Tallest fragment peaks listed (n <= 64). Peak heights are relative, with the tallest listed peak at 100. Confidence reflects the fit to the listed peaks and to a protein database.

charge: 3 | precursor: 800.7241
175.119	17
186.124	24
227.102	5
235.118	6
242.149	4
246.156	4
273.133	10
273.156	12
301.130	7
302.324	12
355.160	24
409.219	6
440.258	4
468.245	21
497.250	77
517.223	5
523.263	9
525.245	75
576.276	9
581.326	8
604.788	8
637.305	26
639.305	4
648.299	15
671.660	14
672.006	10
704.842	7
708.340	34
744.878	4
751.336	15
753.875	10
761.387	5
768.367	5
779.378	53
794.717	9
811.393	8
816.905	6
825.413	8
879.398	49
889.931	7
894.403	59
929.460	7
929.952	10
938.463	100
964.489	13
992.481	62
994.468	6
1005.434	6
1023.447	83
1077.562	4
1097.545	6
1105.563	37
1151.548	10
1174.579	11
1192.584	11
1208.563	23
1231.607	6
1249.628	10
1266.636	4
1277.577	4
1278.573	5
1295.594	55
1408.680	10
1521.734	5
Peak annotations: {"175.119": "y1", "246.156": "y2", "409.219": "y3", "523.263": "y4", "637.305": "y5", "708.340": "y6", "779.378": "y7", "894.403": "y8", "1023.447": "y9", "1151.548": "y10", "576.276": "y10++", "1208.563": "y11", "604.788": "y11++", "1295.594": "y12", "648.299": "y12++", "1408.680": "y13", "704.842": "y13++", "761.387": "y14++", "825.413": "y15++", "889.931": "y16++", "938.463": "y17++", "671.660": "y18+++", "525.245": "b4", "751.336": "b6", "879.398": "b7", "992.481": "b8", "1105.563": "b9", "1192.584": "b10", "1249.628": "b11", "753.875": "b13++", "811.393": "b14++", "1005.434": "y9-H2O", "1277.577": "y12-H2O", "1278.573": "y12-NH3", "816.905": "y15-NH3++", "929.460": "y17-H2O++", "929.952": "y17-NH3++", "1174.579": "b10-H2O", "1231.607": "b11-H2O", "744.878": "b13-H2O++", "497.250": "a4", "964.489": "a8", "794.717": "parent-H2O+++", "186.124": "internal GK", "227.102": "internal PE", "235.118": "internal HP", "242.149": "internal QL", "273.133": "internal YH-CO", "273.156": "internal SGK", "301.130": "internal YH", "355.160": "internal PEQ", "468.245": "internal PEQL", "581.326": "internal PEQLI"}
Sequence: (pyro)-QLYHPEQLISGKEDAANNYAR (0.99)
Theoretical neutral mass: 2399.1506 Da | Share of listed intensity explained: 94% | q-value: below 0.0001 | Protein: Tubulin alpha chain (QR46_0176, A0A132P0L0) | Organism: Giardia duodenalis | Order not fixed by the main ion series: Q1-Y3

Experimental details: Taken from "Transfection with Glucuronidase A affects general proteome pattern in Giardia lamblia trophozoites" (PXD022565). Sample species: Giardia duodenalis assemblage B. Experimental condition: strain: WBC6; material: trophozoites; genotype: wild type (untransfected); medium: modified TYI-S-33. The digesting enzyme was trypsin. The measurements used Q Exactive HF as the mass spectrometer and HCD for fragmentation.